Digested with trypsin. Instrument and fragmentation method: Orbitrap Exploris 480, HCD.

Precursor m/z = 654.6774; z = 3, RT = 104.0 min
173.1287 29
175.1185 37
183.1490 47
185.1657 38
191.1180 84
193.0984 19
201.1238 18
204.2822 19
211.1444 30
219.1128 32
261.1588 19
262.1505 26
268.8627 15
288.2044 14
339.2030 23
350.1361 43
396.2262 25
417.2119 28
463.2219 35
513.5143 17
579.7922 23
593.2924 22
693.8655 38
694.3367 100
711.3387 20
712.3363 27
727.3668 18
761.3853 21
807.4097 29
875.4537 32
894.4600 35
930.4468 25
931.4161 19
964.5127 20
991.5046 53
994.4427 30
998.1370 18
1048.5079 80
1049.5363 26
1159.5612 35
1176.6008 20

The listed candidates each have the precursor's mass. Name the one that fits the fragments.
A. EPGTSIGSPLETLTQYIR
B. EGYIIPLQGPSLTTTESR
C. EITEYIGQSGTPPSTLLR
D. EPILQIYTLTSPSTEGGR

(B)
Matching b and y ions: 2 for A, 12 for B, 2 for C and 1 for D.

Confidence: almost certain
Identified fragments:
ion	m/z
y6	694.3367
y10	1048.5079
y9	991.5046
int. IP-CO	183.1490
b3	350.1361
y13^2	693.8655
y1	175.1185
b4	463.2219
y8	894.4600
y11-NH3	1159.5612
int. IP	211.1444
y7	807.4097
int. SL-CO	173.1287
y2	262.1505
int. PLQG	396.2262
y11-H2O^2	579.7922
int. PLQ	339.2030
y5	593.2924
y11	1176.6008
int. SL	201.1238